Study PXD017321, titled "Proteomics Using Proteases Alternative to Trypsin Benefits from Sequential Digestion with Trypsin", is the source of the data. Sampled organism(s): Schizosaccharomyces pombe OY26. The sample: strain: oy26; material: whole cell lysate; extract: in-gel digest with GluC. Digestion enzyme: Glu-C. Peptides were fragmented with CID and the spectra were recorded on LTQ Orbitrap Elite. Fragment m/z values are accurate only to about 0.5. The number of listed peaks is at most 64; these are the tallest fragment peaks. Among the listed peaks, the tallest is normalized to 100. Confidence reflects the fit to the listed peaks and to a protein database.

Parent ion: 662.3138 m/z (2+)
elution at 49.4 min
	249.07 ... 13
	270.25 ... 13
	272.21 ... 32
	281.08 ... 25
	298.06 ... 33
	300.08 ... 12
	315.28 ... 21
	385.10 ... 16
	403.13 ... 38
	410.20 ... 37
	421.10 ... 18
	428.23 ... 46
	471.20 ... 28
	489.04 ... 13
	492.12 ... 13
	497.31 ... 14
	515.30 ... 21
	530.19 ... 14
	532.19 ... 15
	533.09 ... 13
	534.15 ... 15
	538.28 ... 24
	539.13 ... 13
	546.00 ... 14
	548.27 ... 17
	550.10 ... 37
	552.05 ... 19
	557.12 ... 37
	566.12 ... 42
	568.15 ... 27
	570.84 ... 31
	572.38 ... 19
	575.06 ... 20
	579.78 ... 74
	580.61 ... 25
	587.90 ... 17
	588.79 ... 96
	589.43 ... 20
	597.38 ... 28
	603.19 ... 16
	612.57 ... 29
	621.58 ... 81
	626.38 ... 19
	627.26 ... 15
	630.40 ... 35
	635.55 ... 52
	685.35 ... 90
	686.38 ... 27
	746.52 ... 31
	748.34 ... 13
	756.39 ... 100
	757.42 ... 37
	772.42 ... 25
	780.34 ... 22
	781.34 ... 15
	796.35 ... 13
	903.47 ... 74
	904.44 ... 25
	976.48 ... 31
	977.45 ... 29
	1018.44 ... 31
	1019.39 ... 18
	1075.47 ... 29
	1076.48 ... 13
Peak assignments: 756.39 b7+, 588.79 b11++, 685.35 b6+, 903.47 b8+, 757.42 b7+ 13C, 298.06 b3-NH3+, 1018.44 b9+, 1075.47 b10+, 471.20 b4+, 568.15 y5+, 686.38 b6+ 13C, 904.44 b8+ 13C, 572.38 b5+, 421.10 y4+, 1019.39 b9+ 13C, 1076.48 b10+ 13C, 249.07 y2+
Peptide call: NTVRTIAM[+15.9949]DGTE
How sure: 99%
Other contenders: none close
Modifications: oxidation on M8
Elemental formula: C52H90N16O22S
Species: Schizosaccharomyces pombe
Observed mass: 1322.613 Da
Stretches of unproven order: N1-R4